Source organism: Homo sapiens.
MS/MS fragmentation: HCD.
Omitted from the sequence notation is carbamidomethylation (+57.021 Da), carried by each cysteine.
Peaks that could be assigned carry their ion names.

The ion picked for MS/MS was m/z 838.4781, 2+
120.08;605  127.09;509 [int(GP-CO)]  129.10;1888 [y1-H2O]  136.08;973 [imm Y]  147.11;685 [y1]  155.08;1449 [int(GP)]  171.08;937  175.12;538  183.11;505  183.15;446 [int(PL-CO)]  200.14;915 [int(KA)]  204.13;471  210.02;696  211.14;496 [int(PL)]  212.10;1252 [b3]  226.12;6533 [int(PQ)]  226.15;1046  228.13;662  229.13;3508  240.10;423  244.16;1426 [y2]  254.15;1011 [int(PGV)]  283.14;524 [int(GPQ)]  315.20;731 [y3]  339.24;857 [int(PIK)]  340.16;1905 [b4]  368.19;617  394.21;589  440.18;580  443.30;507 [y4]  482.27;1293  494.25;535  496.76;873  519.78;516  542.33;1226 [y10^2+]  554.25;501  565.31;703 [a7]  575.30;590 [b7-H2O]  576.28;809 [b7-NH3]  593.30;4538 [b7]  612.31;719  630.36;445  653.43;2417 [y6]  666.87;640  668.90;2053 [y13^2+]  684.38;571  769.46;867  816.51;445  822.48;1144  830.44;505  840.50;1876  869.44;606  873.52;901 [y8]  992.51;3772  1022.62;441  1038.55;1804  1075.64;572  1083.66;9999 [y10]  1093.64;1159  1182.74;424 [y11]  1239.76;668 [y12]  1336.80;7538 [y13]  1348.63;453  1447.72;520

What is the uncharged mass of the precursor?
In daltons, 1674.942, from (m/z − 1.00728) × 2.

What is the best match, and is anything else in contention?
* GGPQPGVPLGYPIKAPK: 0.99

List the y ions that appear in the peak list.
y1, y2, y3, y4, y6, y8, y10, y11, y12 and y13.

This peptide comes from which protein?
Elastin (ELN, P15502), residues 196 to 212.

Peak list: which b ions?
b3, b4 and b7.

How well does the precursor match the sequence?
The deviation from the calculated m/z of 838.4801 is -2.4 ppm.